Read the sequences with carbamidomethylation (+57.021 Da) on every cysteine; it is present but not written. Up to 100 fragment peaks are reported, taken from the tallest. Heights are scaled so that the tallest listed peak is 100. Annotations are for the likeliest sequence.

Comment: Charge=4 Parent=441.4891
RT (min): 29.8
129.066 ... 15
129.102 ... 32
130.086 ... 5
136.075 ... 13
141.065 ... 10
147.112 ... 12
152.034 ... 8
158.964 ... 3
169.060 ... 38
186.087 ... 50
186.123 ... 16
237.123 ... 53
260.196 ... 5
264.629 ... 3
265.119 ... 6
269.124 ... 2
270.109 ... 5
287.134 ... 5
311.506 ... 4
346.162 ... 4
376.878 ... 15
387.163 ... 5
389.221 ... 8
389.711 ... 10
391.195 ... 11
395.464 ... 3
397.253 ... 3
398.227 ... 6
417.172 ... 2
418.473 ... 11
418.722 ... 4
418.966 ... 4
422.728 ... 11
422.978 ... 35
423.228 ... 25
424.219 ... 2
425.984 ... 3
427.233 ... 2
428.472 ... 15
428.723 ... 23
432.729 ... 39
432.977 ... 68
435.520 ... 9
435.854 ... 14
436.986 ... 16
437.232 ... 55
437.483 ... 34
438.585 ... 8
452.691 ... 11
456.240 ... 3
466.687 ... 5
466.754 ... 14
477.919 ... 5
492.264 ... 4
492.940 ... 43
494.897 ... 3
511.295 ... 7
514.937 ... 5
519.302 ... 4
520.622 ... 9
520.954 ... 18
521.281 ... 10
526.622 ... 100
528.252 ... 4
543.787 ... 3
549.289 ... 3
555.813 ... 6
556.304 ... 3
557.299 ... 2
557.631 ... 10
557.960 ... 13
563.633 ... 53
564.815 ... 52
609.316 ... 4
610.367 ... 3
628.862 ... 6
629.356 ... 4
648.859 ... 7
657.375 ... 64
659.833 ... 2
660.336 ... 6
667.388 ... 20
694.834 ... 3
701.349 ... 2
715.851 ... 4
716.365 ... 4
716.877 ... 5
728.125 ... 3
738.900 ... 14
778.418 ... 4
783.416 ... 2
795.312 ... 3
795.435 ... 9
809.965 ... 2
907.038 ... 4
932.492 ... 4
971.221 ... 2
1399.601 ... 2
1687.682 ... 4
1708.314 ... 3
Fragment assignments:
y1	147.11
y2	260.20
y3	397.25
y4	511.30
y5	610.37
y6	667.39
y7	795.44
y7++	398.23
y8	932.49
y8++	466.75
y8+++	311.51
y10++	564.82
y10+++	376.88
y11++	628.86
y12++	657.38
y12+++	438.59
y13++	738.90
y13+++	492.94
y14+++	526.62
y15++++	427.23
b2	186.09
b3	287.13
y1-H2O	129.10
y1-NH3	130.09
y7-NH3	778.42
y7-NH3++	389.71
y10-NH3++	556.30
y12-NH3++	648.86
b2-NH3	169.06
b3-H2O	269.12
b3-NH3	270.11
prec-H2O++++	436.99
prec-NH3++++	437.23
int(GK)	186.12
int(TY-CO)	237.12
int(TY)	265.12
immonium Y	136.08
prec-NH3++++ 13C	437.48
Proposed sequence: GQTYGKPVHQGVNHLK [0.99]
Elemental formula: C78H123N25O22
Monoisotopic mass: 1761.9275 Da
Precursor mass error: -0.1 ppm
Intensity explained: 57%
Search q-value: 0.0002
Measured neutral mass: 1761.927 Da

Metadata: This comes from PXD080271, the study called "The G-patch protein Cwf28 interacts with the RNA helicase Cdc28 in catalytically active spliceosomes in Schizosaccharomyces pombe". Derived from Schizosaccharomyces pombe. Experimental condition: strain: h- cwf28-TAP::KanMX4; genotype: Cwf28 C-terminally TAP-tagged; material: tandem affinity purification eluate from cells; treatment: bait: Cwf28-TAP; medium: YE + 5S, 32 °C; extract: tandem affinity purification, tryptic digest. Digestion of the proteins employed trypsin. The spectra come from LTQ Orbitrap Elite, and fragmentation was by HCD.